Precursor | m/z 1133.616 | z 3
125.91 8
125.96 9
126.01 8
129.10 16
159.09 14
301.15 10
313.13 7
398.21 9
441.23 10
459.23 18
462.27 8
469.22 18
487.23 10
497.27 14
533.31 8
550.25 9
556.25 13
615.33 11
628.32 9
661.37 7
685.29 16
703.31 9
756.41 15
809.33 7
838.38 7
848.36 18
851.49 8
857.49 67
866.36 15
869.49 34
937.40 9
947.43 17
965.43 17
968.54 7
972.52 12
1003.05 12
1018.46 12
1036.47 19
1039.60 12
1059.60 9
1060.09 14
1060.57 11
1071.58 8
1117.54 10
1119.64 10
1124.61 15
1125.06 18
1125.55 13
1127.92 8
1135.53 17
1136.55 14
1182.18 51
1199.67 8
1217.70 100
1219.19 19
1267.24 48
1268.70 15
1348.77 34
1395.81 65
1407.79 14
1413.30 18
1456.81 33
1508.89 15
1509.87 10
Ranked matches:
1. GVGSWSEYVAVPSVNVMKLPVKVDPVQAAMLK (70%)
2. GVGSWSEYVAVPAVNVM[+15.9949]KLPVKVDPVQAAMLK (25%)
Observed mass: 3397.826 Da
Assigned peaks (first sequence):
125.91 8 ?
125.96 9 ?
126.01 8 ?
129.10 16 a(2)+
159.09 14 W immonium
301.15 10 b(4)+
313.13 7 ?
398.21 9 int(PSVN)
441.23 10 ?
459.23 18 a(5)+
462.27 8 y(4)+
469.22 18 b(5)-H2O+
487.23 10 b(5)+
497.27 14 int(PSVNV)
533.31 8 y(5)+
550.25 9 ?
556.25 13 b(6)-H2O+
615.33 11 ?
628.32 9 int(PSVNVM)
661.37 7 y(6)+
685.29 16 b(7)-H2O+
703.31 9 b(7)+
756.41 15 ?
809.33 7 ?
838.38 7 a(8)+
848.36 18 b(8)-H2O+
851.49 8 ?
857.49 67 y(8)+
866.36 15 b(8)+
869.49 34 ?
937.40 9 ?
947.43 17 b(9)-H2O+
965.43 17 b(9)+
968.54 7 ?
972.52 12 y(9)+
1003.05 12 ?
1018.46 12 b(10)-H2O+
1036.47 19 b(10)+
1039.60 12 ?
1059.60 9 ?
1060.09 14 ?
1060.57 11 ?
1071.58 8 y(10)+
1117.54 10 b(11)-H2O+
1119.64 10 ?
1124.61 15 ?
1125.06 18 ?
1125.55 13 ?
1127.92 8 parent-NH3+++
1135.53 17 b(11)+
1136.55 14 ?
1182.18 51 y(22)++
1199.67 8 y(11)+
1217.70 100 y(23)++
1219.19 19 ?
1267.24 48 y(24)++
1268.70 15 ?
1348.77 34 y(25)++
1395.81 65 y(13)+
1407.79 14 ?
1413.30 18 y(26)++
1456.81 33 y(27)++
1508.89 15 y(14)+
1509.87 10 ?

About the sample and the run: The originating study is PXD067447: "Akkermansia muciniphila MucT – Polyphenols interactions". Species of origin: Akkermansia muciniphila ATCC BAA-835. Sample details: strain: MucT (ATCC BAA-835); material: cells; medium: basal medium; treatment: vehicle control; time: 12 h. The peptides come from proteins digested with trypsin. MS instrument: Orbitrap Exploris 480 | fragmentation: HCD.